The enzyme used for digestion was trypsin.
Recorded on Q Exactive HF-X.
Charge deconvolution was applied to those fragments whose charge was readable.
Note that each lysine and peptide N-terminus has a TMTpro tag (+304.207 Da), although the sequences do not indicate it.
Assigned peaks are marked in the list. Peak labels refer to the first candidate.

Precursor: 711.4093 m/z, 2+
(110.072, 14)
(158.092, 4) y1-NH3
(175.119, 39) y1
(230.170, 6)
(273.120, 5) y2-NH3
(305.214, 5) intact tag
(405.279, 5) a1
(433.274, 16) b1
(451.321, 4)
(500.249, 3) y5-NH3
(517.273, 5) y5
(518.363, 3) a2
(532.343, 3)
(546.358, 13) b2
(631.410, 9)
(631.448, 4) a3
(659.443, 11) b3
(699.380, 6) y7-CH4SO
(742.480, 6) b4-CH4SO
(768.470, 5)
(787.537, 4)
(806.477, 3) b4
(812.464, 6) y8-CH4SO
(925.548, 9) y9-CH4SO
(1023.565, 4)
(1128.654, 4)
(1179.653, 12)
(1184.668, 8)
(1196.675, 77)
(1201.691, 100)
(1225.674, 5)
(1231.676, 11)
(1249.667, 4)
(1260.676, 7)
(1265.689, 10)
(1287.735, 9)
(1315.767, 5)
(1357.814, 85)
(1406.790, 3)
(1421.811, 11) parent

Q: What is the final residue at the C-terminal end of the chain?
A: R = arginine.

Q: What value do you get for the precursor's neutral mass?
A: The calculation (m/z − 1.00728) × 2 returns 1420.804 Da.

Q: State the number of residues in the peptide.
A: 10 residues.

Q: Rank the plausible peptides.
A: QLLM(ox)VGGLDR
ID confidence: very strong
Lower-ranked matches: -

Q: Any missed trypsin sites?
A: None.

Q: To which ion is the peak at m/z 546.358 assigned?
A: For m/z 546.358, the assignment is b2: the first 2 residues (QL), charge 1+.

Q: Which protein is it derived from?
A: Aspartate--tRNA ligase, mitochondrial (DARS2, Q6PI48), residues 248 to 257.